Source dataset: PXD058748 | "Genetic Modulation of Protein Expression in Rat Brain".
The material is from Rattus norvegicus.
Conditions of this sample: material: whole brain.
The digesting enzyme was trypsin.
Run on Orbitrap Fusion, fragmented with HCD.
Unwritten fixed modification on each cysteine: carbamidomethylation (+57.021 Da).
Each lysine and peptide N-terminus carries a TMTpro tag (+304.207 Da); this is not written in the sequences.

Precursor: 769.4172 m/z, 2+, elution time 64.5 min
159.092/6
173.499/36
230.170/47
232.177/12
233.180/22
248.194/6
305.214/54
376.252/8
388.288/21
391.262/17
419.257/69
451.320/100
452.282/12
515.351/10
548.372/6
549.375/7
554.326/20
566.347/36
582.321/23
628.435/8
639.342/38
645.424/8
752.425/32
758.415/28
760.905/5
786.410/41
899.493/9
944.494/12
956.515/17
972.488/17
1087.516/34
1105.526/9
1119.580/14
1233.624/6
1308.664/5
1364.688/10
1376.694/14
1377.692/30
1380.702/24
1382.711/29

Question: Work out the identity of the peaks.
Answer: {"y1+": 451.320, "y2+": 566.347, "y3+": 752.425, "y4+": 899.493, "y5+": 956.515, "y6+": 1119.580, "b1+": 419.257, "b2+": 582.321, "b3+": 639.342, "b4+": 786.410, "b5+": 972.488, "b6+": 1087.516, "a1+": 391.262, "a2+": 554.326, "a4+": 758.415, "a5+": 944.494, "precursor-NH3++": 760.905, "imm(W)": 159.092, "intact tag": 305.214}

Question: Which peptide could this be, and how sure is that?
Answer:
1. NYGFWDK - 0.99

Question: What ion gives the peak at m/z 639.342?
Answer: At m/z 639.342 the ion is b3+, which denotes the first 3 residues (NYG), charge 1+.

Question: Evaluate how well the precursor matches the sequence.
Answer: m/z calculated: 769.4184. Resulting error: -1.5 ppm.